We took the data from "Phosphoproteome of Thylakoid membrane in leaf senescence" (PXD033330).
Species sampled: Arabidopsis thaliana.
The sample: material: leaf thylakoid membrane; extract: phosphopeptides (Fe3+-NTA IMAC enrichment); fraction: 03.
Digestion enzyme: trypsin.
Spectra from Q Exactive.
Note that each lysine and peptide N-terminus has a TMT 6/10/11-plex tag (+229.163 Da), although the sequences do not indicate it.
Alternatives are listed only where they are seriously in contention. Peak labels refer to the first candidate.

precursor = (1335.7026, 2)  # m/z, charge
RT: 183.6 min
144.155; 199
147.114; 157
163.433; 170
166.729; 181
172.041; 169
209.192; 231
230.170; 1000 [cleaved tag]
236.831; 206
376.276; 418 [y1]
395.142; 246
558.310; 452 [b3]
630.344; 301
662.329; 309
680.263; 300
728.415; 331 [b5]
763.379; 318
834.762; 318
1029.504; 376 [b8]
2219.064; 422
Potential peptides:
1) EAQAVADDVFSLFISEEVDK - tentative